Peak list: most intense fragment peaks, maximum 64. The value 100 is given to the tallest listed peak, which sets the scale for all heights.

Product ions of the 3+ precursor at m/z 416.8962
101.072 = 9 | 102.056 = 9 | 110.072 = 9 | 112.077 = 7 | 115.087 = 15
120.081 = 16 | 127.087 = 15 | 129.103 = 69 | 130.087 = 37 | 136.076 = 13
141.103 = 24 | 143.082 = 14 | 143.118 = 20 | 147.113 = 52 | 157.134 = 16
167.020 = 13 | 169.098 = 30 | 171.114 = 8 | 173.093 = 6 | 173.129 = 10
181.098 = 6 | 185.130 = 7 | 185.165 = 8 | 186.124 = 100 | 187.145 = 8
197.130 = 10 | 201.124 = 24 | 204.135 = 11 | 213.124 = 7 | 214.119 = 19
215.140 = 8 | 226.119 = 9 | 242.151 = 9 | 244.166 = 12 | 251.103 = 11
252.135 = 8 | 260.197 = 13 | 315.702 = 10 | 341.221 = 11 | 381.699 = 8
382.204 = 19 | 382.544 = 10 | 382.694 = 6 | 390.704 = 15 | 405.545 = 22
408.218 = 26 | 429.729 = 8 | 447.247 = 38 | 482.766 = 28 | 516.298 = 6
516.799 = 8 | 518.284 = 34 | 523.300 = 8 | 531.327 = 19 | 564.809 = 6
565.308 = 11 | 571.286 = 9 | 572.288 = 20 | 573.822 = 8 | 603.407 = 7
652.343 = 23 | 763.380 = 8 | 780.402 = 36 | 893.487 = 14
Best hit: NVAALQERYGK
Confidence: 0.99
Modified residues: none
Formula: C54H89N17O17
Theoretical neutral mass: 1247.6622 Da
From protein: GRIP1-associated protein 1 (GRIPAP1, Q4V328)
Measured neutral mass: 1247.667 Da
Order not fixed by the main ion series: N1-V2, R8-Y9
Peak identities:
101.072 = 9 (imm. Q) | 102.056 = 9 (imm. E) | 110.072 = 9 (none) | 112.077 = 7 (none) | 115.087 = 15 (internal-AA-CO)
120.081 = 16 (none) | 127.087 = 15 (none) | 129.103 = 69 (y1-H2O) | 130.087 = 37 (y1-NH3) | 136.076 = 13 (imm. Y)
141.103 = 24 (none) | 143.082 = 14 (internal-AA) | 143.118 = 20 (internal-VA-CO) | 147.113 = 52 (y1) | 157.134 = 16 (internal-AL-CO)
167.020 = 13 (none) | 169.098 = 30 (none) | 171.114 = 8 (internal-VA) | 173.093 = 6 (none) | 173.129 = 10 (none)
181.098 = 6 (none) | 185.130 = 7 (internal-AL) | 185.165 = 8 (none) | 186.124 = 100 (a2) | 187.145 = 8 (none)
197.130 = 10 (none) | 201.124 = 24 (none) | 204.135 = 11 (y2) | 213.124 = 7 (none) | 214.119 = 19 (b2)
215.140 = 8 (none) | 226.119 = 9 (none) | 242.151 = 9 (internal-LQ) | 244.166 = 12 (none) | 251.103 = 11 (none)
252.135 = 8 (none) | 260.197 = 13 (none) | 315.702 = 10 (none) | 341.221 = 11 (none) | 381.699 = 8 (y6-H2O++)
382.204 = 19 (none) | 382.544 = 10 (none) | 382.694 = 6 (none) | 390.704 = 15 (y6++) | 405.545 = 22 (none)
408.218 = 26 (none) | 429.729 = 8 (none) | 447.247 = 38 (y7++) | 482.766 = 28 (y8++) | 516.298 = 6 (none)
516.799 = 8 (none) | 518.284 = 34 (y9++) | 523.300 = 8 (y4) | 531.327 = 19 (none) | 564.809 = 6 (none)
565.308 = 11 (none) | 571.286 = 9 (none) | 572.288 = 20 (none) | 573.822 = 8 (none) | 603.407 = 7 (none)
652.343 = 23 (y5) | 763.380 = 8 (y6-NH3) | 780.402 = 36 (y6) | 893.487 = 14 (y7)

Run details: The sample under study is from Homo sapiens. Sample conditions: material: colorectal tissue, microdissected cells (FFPE); clinical group: normal mucosa. The proteins had been digested by trypsin. MS2 fragmentation method: HCD.